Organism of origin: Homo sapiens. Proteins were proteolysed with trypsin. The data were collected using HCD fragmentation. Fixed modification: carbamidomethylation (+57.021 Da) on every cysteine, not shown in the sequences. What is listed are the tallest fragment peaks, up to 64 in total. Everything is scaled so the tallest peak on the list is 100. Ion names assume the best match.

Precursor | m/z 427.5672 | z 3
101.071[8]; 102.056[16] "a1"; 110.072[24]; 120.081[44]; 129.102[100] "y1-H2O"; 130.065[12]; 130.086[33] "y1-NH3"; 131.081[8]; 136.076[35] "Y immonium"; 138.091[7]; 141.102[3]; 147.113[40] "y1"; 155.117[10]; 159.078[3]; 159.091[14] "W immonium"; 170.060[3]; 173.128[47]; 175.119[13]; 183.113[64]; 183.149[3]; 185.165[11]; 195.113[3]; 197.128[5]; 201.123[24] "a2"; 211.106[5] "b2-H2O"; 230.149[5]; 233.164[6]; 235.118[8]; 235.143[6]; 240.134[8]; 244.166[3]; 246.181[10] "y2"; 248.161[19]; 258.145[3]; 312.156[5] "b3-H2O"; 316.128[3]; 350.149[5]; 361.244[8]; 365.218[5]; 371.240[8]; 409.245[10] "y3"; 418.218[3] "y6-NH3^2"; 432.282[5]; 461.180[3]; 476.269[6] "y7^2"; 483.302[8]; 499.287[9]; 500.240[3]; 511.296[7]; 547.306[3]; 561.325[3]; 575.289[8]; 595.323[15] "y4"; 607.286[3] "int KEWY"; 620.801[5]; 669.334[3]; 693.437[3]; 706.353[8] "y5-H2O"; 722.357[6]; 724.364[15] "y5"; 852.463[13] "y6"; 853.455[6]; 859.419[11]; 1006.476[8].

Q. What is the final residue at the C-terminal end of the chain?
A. The residue is lysine (K).

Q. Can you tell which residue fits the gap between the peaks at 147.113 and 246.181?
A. The gap amounts to 99.068; the matching residue is valine (V) at residue mass 99.068.

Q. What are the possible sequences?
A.
  EVTVKEWYVK (0.99)